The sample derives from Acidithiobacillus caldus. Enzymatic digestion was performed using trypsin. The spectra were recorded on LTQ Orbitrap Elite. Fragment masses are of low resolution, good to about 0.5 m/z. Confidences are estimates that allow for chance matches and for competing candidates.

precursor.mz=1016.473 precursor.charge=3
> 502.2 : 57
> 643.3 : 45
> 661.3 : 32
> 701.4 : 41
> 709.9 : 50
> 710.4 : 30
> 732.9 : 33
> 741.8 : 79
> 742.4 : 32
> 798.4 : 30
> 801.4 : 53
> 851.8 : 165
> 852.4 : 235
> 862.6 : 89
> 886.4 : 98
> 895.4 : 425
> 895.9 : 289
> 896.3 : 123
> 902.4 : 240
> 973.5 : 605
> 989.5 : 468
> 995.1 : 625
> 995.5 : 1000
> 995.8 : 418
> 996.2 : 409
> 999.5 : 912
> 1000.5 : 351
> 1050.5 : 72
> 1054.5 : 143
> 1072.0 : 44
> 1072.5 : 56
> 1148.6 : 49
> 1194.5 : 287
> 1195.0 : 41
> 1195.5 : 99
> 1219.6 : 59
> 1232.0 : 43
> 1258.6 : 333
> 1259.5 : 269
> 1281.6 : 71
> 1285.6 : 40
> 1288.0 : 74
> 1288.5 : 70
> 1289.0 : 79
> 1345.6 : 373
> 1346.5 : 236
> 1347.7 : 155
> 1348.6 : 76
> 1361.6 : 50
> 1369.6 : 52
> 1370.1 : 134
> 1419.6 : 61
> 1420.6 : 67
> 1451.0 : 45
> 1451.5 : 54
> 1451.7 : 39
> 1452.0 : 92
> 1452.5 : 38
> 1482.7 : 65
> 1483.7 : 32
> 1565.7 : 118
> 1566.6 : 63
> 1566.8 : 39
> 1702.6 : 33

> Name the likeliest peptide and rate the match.
1. SMNQSLGADRSAGAAFHSPDVM(+15.99)GTGIYYK 99%

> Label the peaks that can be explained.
[(661.3, "b6"), (742.4, "y13++"), (801.4, "y7"), (851.8, "y15++ or b17++"), (895.4, "b18++"), (1050.5, "b21++"), (1072.5, "y20++"), (1258.6, "b13-NH3"), (1288.0, "b26++"), (1370.1, "b27++"), (1451.0, "b28++")]

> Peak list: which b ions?
b6, b18, b21, b26, b27 and b28.